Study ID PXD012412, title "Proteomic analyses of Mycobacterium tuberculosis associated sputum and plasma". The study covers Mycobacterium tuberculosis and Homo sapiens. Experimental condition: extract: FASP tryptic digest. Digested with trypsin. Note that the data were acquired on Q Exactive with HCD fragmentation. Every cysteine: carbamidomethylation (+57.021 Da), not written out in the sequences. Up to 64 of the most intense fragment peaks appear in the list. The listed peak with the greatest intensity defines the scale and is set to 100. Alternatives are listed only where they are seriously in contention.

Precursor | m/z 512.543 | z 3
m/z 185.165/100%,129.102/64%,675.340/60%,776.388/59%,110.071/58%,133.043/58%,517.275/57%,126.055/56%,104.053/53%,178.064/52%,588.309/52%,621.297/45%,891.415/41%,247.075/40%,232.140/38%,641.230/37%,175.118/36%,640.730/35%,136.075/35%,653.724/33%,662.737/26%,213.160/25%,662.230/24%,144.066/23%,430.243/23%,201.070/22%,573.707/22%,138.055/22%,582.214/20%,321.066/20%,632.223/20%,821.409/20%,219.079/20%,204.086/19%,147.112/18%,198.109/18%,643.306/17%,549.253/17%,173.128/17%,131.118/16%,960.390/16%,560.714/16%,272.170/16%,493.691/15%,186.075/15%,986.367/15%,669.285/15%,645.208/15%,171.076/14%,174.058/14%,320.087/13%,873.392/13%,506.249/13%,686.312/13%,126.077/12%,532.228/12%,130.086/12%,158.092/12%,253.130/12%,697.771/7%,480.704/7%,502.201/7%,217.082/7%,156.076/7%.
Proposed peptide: VLCCSDDHCR(+0.98)GR (0.90)
Molecular formula: C57H94N22O22S3; Monoisotopic mass: 1534.6075 Da; Source protein: Mucin-5B (MUC5B, Q9HC84); Position in protein: 1595-1606; Organism: Homo sapiens; Measured neutral mass: 1534.607 Da; Residues the ladder does not order: V1-L2, S5-D7, C9-R10
Fragment ions: a2 at 185.165; H immonium at 110.071; C(cam) immonium at 133.043; y2 at 232.140; y1 at 175.118; y10-NH3++ at 653.724; y10++ isotope at 662.737; b2 at 213.160; y10++ at 662.230; y9-NH3++ at 573.707; y9++ at 582.214; y4 at 549.253; y8-NH3++ at 493.691; y8-NH3 at 986.367; y5-NH3 at 669.285; y5 at 686.312; y4-NH3 at 532.228; y1-NH3 at 158.092; y8++ at 502.201